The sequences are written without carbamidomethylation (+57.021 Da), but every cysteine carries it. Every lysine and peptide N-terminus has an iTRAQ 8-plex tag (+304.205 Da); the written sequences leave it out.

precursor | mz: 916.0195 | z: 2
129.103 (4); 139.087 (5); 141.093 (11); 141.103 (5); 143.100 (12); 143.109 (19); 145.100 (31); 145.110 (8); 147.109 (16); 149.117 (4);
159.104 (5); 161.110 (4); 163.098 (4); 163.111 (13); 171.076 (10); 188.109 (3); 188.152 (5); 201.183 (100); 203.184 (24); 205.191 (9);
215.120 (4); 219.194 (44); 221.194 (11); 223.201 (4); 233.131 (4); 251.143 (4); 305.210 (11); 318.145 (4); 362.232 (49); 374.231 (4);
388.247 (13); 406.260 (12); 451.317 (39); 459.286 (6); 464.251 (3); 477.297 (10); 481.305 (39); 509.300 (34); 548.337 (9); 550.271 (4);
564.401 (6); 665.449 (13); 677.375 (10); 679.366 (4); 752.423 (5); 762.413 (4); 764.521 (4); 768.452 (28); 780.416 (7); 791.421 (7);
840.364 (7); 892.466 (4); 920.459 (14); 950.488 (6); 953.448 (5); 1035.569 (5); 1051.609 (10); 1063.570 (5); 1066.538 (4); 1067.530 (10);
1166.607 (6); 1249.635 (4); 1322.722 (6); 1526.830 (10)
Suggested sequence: TAAENEFVTLK
Confidence in the match: 0.99
Modified residues: only the fixed ones
Formula: C68[13C]14H135N19[15N]2O25
Theoretical neutral mass: 1830.0348 Da
Error: -5.7 ppm
Annotation: 305.210 -> cleaved tag, 406.260 -> b1, 451.317 -> y1, 459.286 -> b2-H2O, 477.297 -> b2, 548.337 -> b3, 564.401 -> y2, 665.449 -> y3, 677.375 -> b4, 764.521 -> y4, 791.421 -> b5, 892.466 -> a6, 920.459 -> b6, 1067.530 -> b7, 1166.607 -> b8, 1249.635 -> b9-H2O

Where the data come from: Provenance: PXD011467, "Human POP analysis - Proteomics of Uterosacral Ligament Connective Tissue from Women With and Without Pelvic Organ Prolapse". The sample analysed here came from Homo sapiens. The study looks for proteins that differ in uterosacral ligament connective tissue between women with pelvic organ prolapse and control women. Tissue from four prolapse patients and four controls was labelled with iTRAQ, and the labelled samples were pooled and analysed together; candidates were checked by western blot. Experimental condition: material: uterosacral ligament connective tissue. Digestion of the proteins employed trypsin. Instrument | Q Exactive.